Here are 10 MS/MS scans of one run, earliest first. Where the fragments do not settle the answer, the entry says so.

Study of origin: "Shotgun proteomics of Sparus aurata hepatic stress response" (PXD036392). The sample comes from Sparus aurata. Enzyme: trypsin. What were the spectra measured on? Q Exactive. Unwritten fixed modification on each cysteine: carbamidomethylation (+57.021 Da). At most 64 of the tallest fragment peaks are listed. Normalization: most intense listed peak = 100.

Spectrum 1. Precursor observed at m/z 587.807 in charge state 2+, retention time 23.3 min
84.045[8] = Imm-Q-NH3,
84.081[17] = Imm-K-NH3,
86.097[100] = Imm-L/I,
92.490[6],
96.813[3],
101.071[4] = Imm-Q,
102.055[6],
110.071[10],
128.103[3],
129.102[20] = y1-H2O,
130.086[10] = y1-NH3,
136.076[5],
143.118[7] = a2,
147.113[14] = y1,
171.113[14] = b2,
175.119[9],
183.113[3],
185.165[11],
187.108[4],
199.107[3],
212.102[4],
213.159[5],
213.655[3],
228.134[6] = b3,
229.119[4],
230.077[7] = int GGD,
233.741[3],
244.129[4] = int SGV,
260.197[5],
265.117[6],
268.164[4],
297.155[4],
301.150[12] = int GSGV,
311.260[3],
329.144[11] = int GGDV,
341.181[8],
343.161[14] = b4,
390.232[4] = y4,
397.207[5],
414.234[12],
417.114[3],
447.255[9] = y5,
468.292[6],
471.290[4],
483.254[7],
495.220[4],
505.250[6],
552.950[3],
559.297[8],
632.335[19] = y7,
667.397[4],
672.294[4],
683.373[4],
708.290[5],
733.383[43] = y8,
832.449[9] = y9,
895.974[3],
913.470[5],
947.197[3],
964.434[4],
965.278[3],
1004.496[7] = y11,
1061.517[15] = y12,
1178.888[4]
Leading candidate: IGGDVTGQGSGVK, near certain
Chemical formula: C48H83N15O19
Calculated mass: 1173.5990 Da
Share of listed intensity explained: 63%
Bonds covered: 9 of 12

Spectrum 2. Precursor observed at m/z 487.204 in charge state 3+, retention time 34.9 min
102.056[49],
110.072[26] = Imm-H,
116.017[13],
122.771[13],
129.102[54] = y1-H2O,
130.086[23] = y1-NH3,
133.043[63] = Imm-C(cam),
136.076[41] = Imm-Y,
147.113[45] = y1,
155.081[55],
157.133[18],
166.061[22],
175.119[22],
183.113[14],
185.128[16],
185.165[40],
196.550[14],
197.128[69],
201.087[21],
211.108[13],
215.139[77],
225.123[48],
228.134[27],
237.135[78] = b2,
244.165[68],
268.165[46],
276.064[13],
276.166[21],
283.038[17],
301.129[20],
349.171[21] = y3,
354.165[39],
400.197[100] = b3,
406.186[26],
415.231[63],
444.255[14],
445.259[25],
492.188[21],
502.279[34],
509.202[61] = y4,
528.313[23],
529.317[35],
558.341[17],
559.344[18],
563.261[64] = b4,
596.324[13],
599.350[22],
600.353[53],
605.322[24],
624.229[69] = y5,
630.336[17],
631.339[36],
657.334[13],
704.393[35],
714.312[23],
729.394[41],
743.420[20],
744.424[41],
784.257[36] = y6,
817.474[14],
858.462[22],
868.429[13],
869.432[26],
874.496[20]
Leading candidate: VHYYLCDCSDK, near certain
Chemical formula: C62H90N16O21S2
Calculated mass: 1458.5908 Da
Share of listed intensity explained: 32%
Bonds covered: 8 of 10

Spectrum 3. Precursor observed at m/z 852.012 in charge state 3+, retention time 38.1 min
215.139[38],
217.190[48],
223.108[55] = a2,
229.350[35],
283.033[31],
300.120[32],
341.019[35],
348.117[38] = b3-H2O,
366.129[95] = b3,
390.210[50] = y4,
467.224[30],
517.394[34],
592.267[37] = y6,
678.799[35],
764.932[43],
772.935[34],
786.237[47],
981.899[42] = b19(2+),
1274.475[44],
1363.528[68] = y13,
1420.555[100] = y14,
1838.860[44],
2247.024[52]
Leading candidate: YSDVESASSAHGGYSYGEDSDSGAR, toss-up

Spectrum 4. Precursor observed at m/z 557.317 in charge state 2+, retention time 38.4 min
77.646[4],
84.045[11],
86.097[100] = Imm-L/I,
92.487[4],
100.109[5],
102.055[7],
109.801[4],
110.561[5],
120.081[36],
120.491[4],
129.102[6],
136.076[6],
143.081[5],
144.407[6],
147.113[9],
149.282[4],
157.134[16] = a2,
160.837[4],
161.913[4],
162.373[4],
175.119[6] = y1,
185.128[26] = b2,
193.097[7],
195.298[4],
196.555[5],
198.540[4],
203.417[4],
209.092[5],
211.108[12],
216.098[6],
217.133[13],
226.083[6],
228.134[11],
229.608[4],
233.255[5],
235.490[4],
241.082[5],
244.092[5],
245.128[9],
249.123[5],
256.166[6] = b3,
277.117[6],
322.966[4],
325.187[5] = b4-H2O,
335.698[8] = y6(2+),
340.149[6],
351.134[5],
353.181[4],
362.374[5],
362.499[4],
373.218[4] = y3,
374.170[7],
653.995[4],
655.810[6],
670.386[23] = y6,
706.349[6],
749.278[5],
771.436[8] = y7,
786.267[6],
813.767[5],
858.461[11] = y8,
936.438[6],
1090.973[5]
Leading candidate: LAASTPLSPTR, near certain
Chemical formula: C48H84N14O16
Calculated mass: 1112.6190 Da
Share of listed intensity explained: 39%
Bonds covered: 6 of 10

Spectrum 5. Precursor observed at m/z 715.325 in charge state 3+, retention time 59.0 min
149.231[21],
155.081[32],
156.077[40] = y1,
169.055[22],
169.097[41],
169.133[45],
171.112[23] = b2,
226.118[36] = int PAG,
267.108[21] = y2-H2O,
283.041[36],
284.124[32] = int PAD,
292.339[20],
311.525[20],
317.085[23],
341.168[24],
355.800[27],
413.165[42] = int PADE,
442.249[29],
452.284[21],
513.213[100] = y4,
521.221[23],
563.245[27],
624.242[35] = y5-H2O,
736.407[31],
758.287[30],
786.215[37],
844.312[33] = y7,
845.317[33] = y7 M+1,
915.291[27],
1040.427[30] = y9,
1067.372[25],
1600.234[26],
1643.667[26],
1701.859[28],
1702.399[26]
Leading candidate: VAQPADEPAPAGPVSDEPMEH, very likely
Chemical formula: C91H138N24O34S
Calculated mass: 2142.9528 Da
Share of listed intensity explained: 39%
Bonds covered: 5 of 20

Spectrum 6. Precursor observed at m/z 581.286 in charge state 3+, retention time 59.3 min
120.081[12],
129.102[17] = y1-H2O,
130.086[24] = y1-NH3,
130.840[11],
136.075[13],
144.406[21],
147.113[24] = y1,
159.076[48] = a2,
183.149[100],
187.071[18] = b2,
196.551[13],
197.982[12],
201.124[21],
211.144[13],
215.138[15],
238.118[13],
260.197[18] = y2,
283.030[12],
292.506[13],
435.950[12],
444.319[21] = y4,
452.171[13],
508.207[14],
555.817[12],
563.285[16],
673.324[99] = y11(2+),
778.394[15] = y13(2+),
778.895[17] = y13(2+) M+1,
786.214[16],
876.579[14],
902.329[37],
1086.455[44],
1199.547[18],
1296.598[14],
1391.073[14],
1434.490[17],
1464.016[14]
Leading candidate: DAPLPCDREEDIAIK, very likely
Chemical formula: C73H120N20O27S
Calculated mass: 1740.8352 Da
Share of listed intensity explained: 36%
Bonds covered: 5 of 14

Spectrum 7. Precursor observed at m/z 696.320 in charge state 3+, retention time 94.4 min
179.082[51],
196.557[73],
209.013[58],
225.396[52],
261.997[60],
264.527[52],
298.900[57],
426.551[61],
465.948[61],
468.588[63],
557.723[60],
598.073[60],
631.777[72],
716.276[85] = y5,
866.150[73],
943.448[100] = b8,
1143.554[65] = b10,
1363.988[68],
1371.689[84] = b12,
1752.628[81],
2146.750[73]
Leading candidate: DNIRDITDSLIDHCEDR, toss-up

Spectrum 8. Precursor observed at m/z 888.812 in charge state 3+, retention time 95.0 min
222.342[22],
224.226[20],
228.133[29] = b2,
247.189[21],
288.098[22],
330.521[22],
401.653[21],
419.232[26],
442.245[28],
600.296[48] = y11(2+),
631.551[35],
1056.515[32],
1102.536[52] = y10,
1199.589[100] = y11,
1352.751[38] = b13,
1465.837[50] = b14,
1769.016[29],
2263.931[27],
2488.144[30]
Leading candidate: LNVGSDVRPTLTVLPPSSEELQQGK, toss-up

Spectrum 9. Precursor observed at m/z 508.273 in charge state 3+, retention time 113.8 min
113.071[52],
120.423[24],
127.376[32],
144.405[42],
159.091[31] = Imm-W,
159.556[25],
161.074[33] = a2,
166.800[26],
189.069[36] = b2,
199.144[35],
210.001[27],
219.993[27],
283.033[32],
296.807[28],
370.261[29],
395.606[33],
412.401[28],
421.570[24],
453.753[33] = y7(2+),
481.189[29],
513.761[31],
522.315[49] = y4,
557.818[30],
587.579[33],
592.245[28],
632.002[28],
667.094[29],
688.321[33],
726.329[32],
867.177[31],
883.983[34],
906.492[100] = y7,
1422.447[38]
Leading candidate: GMVVMVPTWPLHR, very likely
Chemical formula: C70H111N19O15S2
Calculated mass: 1521.7948 Da
Share of listed intensity explained: 25%
Bonds covered: 3 of 12

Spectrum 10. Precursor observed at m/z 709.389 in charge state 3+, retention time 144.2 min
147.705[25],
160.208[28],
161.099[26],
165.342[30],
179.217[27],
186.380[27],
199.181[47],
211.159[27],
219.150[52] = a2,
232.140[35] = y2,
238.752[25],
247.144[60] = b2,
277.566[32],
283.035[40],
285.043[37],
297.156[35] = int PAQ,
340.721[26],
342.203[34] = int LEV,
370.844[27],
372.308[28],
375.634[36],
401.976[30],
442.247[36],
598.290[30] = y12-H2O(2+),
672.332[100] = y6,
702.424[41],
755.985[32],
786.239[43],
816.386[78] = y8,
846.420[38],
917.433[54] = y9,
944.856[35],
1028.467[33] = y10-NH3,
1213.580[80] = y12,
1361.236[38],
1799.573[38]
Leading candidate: VFILEVLVPAQTGSPVDEGR, very likely
Chemical formula: C96H156N24O30
Calculated mass: 2125.1419 Da
Share of listed intensity explained: 42%
Bonds covered: 6 of 19